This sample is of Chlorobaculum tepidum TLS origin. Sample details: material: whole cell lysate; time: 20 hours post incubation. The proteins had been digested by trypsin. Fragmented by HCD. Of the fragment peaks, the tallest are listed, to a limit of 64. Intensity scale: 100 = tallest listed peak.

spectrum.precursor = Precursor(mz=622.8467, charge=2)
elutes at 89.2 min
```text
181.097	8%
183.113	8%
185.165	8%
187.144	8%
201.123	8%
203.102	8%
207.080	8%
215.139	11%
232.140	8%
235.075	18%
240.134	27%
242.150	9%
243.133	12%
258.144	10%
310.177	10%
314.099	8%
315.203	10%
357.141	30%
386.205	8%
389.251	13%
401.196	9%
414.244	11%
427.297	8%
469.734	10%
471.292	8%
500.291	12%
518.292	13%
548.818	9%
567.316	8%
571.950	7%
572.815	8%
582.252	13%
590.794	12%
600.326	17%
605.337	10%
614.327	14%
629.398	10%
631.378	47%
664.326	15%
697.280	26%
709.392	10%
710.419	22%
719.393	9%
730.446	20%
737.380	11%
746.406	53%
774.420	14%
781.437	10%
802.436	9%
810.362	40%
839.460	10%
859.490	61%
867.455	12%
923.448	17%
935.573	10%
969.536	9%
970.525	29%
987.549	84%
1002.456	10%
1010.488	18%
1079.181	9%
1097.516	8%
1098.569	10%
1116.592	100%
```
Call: KEQLDLETLR - almost certain, 99%
Formula: C53H93N15O19
Error: +1.3 ppm
Share of listed intensity explained: 48%
Bond coverage: 7 of 9
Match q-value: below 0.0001
Source protein: Peptidase, M16 family (CT1548, Q8KC77)
Position in protein: 930-939
Protein's organism: Chlorobaculum tepidum
Peak labels: int. TL-28 at 187.144, int. TL at 215.139, b2-18 at 240.134, int. QL at 242.150, int. LE at 243.133, b2 at 258.144, b3 at 386.205, y3 at 389.251, y4 at 518.292, prec-17(2+) at 614.327, y5 at 631.378, b6-18 at 709.392, y6 at 746.406, y7 at 859.490, y8-18 at 969.536, y8-17 at 970.525, y8 at 987.549, y9 at 1116.592